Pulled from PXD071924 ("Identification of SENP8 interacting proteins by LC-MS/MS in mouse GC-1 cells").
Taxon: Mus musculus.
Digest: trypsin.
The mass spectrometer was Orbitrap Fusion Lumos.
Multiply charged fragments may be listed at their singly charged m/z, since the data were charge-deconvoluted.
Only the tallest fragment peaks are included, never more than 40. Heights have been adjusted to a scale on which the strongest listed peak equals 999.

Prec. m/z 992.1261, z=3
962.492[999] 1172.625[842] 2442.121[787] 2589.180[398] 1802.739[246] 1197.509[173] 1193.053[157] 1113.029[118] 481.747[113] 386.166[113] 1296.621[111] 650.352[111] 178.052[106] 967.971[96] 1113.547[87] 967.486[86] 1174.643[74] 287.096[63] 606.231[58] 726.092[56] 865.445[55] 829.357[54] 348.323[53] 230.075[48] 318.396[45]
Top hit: VGNDFGC[+57.0215]YQRPYC[+57.0215]NAPLPSQGPYSVK
Certainty: 90%
Runners-up: -
Modified residues: carbamidomethylation on C7 and carbamidomethylation on C13; Chemical formula: C131H192N36O40S2; Bonds covered: 10 of 25; Protein's organism: Mus musculus; Measured neutral mass: 2973.356 Da
Peak identities:
ion	m/z
y9	962.492
y11	1172.625
y21	2442.121
y22	2589.180
b15	1802.739
b10	1197.509
y20++	1193.053
y19++	1113.029
y9++	481.747
b4	386.166
y6	650.352
y17++	967.486
int GND	287.096
int PYC[+57.0215]NA	606.231
y8	865.445
int ND	230.075